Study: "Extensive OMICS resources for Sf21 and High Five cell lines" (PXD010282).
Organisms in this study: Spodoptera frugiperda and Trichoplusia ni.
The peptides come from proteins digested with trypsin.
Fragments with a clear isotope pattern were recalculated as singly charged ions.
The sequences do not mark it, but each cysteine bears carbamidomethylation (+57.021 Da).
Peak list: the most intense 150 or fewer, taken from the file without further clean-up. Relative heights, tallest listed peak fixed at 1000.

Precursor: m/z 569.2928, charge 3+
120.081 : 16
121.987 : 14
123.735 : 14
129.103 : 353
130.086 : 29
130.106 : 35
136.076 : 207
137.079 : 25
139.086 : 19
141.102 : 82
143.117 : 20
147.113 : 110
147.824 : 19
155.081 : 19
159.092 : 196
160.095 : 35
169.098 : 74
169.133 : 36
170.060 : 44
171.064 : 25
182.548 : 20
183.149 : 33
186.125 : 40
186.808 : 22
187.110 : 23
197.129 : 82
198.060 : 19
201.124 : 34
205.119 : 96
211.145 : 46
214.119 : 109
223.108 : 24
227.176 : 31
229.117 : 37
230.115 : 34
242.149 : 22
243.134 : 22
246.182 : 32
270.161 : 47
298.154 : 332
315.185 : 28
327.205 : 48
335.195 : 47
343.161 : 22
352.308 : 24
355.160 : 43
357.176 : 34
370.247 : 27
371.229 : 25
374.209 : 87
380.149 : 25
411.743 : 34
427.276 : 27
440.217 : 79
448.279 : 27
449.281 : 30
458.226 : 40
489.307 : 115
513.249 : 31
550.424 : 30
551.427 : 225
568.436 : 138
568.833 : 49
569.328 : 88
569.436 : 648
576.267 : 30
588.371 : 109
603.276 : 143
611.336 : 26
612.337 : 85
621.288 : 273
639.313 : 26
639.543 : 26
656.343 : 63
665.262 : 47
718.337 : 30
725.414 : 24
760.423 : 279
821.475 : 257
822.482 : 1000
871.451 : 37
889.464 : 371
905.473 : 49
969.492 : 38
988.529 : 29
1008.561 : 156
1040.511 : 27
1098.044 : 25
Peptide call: QLSEYPVEGDVTQIK
Confidence in the match: firm, 99%
Competing matches: nothing close
Modified residues: none
Calculated mass: 1704.8570 Da
Intensity explained: 31%
Backbone bonds with an ion: 9 of 14
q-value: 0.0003
Protein: Nucleoporin Nup43 (LOC113496447, A0A7E5VT44)
Position in protein: 61-75
Observed mass: 1704.857 Da
Order not shown by the fragments: Q1-L2, S3-E4, G9-D10, T12-I14
Fragment ions: 889.464: y8; 129.103: y1-H2O; 760.423: y7; 621.288: b5; 136.076: immonium Y; 603.276: b5-H2O; 489.307: y4; 147.113: y1; 588.371: y5; 440.217: b4-H2O; 458.226: b4; 871.451: y8-H2O; 130.106: y1-H2O M+1; 718.337: b6; 130.086: y1-NH3; 988.529: y9; 370.247: y3-H2O; 371.229: y3-NH3; 137.079: immonium Y M+1; 242.149: b2